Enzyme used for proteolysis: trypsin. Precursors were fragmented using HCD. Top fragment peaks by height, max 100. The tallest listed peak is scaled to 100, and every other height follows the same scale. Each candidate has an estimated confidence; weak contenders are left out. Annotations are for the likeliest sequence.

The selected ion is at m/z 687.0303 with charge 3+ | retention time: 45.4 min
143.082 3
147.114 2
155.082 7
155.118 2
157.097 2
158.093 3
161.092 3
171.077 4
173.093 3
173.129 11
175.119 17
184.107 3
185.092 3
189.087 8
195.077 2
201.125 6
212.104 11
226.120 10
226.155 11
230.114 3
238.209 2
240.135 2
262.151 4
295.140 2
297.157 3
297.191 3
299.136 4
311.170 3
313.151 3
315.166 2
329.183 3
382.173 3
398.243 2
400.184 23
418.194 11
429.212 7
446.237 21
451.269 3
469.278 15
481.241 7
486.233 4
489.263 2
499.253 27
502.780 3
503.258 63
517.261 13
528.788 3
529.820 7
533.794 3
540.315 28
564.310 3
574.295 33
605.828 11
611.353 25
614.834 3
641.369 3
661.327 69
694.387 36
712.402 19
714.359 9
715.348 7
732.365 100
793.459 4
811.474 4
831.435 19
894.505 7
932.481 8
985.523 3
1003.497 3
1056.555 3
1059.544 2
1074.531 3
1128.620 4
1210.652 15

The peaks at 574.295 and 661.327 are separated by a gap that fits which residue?
gap=87.032; residue=serine (S); residue mass=87.032

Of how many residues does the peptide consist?
Residues: 22.

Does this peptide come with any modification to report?
Modifications to report: none.

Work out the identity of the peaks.
175.119 = y1 +R, 262.151 = y2 +S, 446.237 = y4 +PS, 503.258 = y5 +G, 574.295 = y6 +A, 661.327 = y7 +S, 732.365 = y8 +A, 831.435 = y9 +V, 932.481 = y10 +T, 189.087 = b2 +ST, 418.194 = b4 +QT, 517.261 = b5 +V, 528.788 = b11++, 564.310 = b12++ +A, 614.834 = b13++ +T, 158.093 = y1-NH3, 429.212 = y4-NH3, 486.233 = y5-NH3, 714.359 = y8-H2O, 171.077 = b2-H2O, 299.136 = b3-H2O, 400.184 = b4-H2O, 499.253 = b5-H2O, 1210.652 = b13-H2O, 605.828 = b13-H2O++, 161.092 = a2, 143.082 = internal AA, 155.082 = internal GP, 157.097 = internal PS-CO, 173.093 = internal AT, 173.129 = internal TV-CO, 185.092 = internal PS, 201.125 = internal TV, 212.104 = internal TQ-H2O, 226.120 = internal AGP, 226.155 = internal PK, 230.114 = internal TQ, 297.191 = internal PKA, 311.170 = internal QTV-H2O, 313.151 = internal SAGP, 315.166 = internal ATAA, 329.183 = internal QTV, 398.243 = internal PKAT, 469.278 = internal PKATA, 540.315 = internal PKATAA

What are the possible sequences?
STQTVPKATAAATVASAGPSSR
Assignment confidence: almost certain

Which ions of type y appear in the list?
y1, y2, y4, y5, y6, y7, y8, y9 and y10.